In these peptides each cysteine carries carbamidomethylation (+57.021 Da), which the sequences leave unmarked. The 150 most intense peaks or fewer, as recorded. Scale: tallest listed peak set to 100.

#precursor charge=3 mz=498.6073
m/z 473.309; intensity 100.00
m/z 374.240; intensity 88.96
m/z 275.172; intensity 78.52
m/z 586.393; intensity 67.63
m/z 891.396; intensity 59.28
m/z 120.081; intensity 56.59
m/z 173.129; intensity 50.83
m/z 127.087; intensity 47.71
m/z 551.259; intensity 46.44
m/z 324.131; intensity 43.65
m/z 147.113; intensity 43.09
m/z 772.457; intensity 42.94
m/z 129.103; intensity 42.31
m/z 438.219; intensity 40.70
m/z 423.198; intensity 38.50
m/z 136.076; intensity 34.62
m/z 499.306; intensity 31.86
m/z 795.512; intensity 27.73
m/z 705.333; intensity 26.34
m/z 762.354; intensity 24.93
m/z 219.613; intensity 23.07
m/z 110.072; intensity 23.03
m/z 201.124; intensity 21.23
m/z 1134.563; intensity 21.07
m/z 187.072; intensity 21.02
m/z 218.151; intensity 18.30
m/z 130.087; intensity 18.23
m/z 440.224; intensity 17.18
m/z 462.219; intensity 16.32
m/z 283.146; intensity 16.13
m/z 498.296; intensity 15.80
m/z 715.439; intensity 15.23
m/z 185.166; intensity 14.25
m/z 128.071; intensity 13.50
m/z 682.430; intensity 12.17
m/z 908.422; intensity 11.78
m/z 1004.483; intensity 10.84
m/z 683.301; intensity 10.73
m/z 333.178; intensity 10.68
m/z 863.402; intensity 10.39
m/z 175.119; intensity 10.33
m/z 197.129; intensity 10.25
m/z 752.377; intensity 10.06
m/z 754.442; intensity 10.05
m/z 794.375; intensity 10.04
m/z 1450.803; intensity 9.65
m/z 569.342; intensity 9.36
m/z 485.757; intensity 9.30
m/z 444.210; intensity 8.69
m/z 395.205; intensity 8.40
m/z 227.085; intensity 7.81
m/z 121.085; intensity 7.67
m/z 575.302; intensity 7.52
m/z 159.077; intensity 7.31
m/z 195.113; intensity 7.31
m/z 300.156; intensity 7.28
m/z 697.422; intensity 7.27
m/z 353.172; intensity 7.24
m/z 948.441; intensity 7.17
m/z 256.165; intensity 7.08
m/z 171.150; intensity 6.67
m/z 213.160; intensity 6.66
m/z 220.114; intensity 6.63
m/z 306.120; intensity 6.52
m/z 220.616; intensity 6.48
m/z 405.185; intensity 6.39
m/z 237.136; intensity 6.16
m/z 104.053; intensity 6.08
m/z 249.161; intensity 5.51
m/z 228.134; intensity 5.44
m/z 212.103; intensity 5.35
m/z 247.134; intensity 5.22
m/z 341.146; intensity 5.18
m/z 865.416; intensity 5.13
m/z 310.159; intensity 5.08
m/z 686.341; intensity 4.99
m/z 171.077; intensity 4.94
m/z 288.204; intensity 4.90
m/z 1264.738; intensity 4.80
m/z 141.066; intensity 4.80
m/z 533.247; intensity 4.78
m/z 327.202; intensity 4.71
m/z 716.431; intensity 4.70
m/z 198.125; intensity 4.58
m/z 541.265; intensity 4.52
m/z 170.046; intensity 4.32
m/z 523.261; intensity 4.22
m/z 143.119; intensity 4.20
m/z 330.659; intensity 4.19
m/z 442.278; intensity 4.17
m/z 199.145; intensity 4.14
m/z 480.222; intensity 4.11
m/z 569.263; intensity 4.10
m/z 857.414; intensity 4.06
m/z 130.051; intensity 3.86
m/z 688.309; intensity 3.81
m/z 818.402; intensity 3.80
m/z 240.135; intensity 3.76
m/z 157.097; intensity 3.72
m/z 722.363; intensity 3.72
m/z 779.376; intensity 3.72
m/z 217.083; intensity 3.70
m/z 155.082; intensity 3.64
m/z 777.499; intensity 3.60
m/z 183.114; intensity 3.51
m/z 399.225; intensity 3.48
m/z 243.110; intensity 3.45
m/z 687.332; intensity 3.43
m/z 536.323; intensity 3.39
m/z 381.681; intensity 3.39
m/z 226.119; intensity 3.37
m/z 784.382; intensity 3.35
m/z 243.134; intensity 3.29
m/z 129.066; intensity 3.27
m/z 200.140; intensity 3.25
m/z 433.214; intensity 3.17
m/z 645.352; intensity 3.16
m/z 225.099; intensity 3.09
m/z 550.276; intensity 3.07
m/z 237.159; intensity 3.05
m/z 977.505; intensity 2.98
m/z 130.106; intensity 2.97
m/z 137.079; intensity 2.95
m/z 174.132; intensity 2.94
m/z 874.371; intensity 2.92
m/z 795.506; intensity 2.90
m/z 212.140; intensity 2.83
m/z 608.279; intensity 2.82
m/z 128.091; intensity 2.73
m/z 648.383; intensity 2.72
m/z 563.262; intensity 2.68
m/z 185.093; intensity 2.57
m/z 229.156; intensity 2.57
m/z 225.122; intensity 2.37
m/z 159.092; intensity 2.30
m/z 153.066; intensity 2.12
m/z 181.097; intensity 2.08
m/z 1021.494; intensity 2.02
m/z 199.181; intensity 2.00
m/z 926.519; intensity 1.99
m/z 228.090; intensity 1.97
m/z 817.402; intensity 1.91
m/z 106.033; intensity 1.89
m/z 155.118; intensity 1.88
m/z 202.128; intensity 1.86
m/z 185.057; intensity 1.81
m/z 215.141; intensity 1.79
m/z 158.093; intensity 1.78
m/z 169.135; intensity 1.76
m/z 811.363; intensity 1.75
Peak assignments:
110.07	imm(H)
129.07	GA internal
129.10	y1-H2O+
130.09	y1-NH3+
130.11	y1-H2O+ isotope
147.11	y1+
157.10	VG internal
159.08	a2+
171.15	VV-CO internal
185.17	IV-CO internal
187.07	b2+
199.15	VV internal
200.14	y2-H2O+
201.12	y2-NH3+
202.13	y2-NH3+ isotope
212.10	b4++
213.16	IV internal
215.14	EI-CO internal
218.15	y2+
225.12	EI-H2O internal
228.13	VQ internal
237.14	HV internal
237.16	y5++
243.13	EI internal
256.17	VVG internal
275.17	y3+
300.16	GEI internal
306.12	b3-H2O+
324.13	b3+
327.20	VVGA internal
353.17	b6-NH3++
374.24	y4+
381.68	b7-NH3++
395.21	a4+
399.23	GEIV internal
405.19	b4-H2O+
423.20	b4+
473.31	y5+
480.22	DHVQ internal
523.26	a5+
533.25	b5-H2O+
551.26	b5+
586.39	y6+
697.42	y7-H2O+
705.33	b6-NH3+
715.44	y7+
722.36	b6+
754.44	y8-H2O+
762.35	b7-NH3+
772.46	y8+
779.38	b7+
891.40	b8-NH3+
908.42	b8+
1004.48	b9-NH3+
Likeliest peptide: ADHVQK(carb)GEIVVGAK
Confidence: highly likely, 90%
Elemental formula: C64H108N20O21 | Monoisotopic mass: 1492.7998 Da | Precursor error: +0.2 ppm | Cleavages seen: 12 of 13 | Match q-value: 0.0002 | Precursor neutral mass: 1492.800 Da | Order taken from the database: A1-D2

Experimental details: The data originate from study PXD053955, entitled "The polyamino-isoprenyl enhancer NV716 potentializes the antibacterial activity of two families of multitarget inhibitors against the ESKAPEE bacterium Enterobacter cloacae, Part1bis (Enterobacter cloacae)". Sample from Enterobacter cloacae. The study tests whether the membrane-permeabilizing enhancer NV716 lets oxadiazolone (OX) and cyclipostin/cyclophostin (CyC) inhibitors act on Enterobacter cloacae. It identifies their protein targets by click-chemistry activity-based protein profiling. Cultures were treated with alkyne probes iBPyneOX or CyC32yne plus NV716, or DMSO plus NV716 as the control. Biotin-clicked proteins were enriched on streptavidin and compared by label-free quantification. Experimental condition: strain: ATCC 23355; material: cell lysate; extract: streptavidin enrichment of click-labelled proteins. Proteins were subjected to digestion with trypsin. Spectra from Q Exactive Plus. These are deconvoluted peaks, so an ion of higher charge, the precursor included, can appear at its 1+ m/z.